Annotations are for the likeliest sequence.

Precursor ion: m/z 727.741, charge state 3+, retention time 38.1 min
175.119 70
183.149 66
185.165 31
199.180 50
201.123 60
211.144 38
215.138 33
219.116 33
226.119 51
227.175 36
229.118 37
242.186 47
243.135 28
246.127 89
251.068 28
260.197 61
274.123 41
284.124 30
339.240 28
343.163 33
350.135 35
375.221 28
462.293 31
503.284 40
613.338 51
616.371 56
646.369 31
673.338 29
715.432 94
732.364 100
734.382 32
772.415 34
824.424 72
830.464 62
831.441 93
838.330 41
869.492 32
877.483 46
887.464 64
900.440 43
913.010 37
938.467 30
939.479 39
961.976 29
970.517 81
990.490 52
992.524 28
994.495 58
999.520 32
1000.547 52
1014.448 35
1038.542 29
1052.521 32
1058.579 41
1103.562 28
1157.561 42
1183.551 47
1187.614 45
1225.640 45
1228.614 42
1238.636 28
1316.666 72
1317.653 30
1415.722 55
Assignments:
260.197,y2 +LK
375.221,y3 +D
503.284,y4 +Q
616.371,y5 +L
715.432,y6 +V
830.464,y7 +D
1058.579,y9 +DL
1187.614,y10 +E
1316.666,y11 +E
1415.722,y12 +V
772.415,y13^2+ +K
877.483,y15^2+ +PI
913.010,y16^2+ +A
970.517,y17^2+ +D
242.186,b2 +LK
243.135,y4-H2O^2+
831.441,b15-NH3^2+
284.124,internal DAP
339.240,internal PIK
Possible sequences:
1) LKDAPIKVEEDLDVLQDLK (very strong)
Theoretical neutral mass: 2180.1940 Da | Explained intensity: 34% | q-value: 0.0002 | Neutral mass: 2180.201 Da | Order taken from the database: L1-K2, P5-I6, D11-L12, L18-K19

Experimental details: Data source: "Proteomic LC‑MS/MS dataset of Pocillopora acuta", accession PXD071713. The specimen is from Pocillopora acuta. Digestion was done with trypsin. Fragmentation: HCD; instrument: Q Exactive HF.